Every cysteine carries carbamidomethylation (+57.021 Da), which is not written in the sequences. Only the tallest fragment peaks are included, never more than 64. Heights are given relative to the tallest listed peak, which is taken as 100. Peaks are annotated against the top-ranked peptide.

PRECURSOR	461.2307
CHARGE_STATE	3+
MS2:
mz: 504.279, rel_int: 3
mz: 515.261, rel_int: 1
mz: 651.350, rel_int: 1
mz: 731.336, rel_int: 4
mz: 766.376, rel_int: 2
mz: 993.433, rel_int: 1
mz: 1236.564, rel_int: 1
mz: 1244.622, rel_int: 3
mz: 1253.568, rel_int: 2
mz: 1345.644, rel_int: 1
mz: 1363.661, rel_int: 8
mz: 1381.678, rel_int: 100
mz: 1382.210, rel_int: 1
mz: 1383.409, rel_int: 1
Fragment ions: y(4)+ = 504.28, y(5)+ +F = 651.35, y(6)+ +D = 766.38, y(9)+ +YK[hydroxyisobutyryl]T = 1244.62, b(3)+ +HYK[hydroxyisobutyryl] = 515.26, b(5)+ +TD = 731.34, b(7)+ +FD = 993.43, prec+ = 1381.68
Putative IDs:
  HYK[hydroxyisobutyryl]TDFDKNK (prob. 0.40)
Measured neutral mass: 1380.670 Da

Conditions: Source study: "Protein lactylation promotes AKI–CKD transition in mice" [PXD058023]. Biological source: Mus musculus. The sample: material: kidney. The digestion used trypsin. Acquisition was done on timsTOF Pro. Fragment peaks have been charge-reduced to 1+ wherever their charge could be determined.